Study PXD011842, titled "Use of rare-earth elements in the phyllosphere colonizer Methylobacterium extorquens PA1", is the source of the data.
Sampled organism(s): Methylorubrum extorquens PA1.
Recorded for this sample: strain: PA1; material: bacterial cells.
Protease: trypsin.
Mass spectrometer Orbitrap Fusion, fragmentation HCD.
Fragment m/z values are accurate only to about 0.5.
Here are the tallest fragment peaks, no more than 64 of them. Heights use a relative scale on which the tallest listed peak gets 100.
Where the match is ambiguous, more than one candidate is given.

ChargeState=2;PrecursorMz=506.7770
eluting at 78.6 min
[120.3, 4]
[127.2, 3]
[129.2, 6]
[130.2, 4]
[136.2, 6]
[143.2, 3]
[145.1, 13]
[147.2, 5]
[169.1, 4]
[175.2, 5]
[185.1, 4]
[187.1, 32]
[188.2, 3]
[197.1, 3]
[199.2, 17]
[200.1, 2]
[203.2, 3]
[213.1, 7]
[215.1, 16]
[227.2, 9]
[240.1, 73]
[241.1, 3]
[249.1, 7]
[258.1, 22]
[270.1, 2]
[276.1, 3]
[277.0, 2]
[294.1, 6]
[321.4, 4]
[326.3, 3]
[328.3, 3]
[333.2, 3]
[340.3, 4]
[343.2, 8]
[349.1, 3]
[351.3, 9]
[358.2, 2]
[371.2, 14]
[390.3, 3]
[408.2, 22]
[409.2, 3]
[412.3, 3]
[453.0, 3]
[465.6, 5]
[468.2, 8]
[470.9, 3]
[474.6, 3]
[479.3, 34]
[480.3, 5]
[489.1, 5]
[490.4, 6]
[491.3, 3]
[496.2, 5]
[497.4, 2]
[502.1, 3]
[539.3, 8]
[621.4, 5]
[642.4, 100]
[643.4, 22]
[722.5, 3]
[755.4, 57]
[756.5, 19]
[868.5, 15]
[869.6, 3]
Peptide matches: {"(carb)-TLIYAGGFK": "fairly confident, 85%"}
Elemental formula: C48H73N11O13 | Theoretical neutral mass: 1011.5389 Da | Bonds covered: 8 of 8 | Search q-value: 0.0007 | Species: Methylorubrum extorquens | Measured neutral mass: 1011.539 Da | Order not fixed by the main ion series: none
Fragment assignments:
147.2  y1+
294.1  y2+
351.3  y3+
408.2  y4+
479.3  y5+
642.4  y6+
755.4  y7+
868.5  y8+
145.1  b1+
258.1  b2+
371.2  b3+
129.2  y1-H2O+
276.1  y2-H2O+
333.2  y3-H2O+
343.2  a3+
240.1  y5++ or b2-H2O+
136.2  immonium Y
409.2  y4+ M+1
480.3  y5+ M+1
643.4  y6+ M+1
756.5  y7+ M+1
869.6  y8+ M+1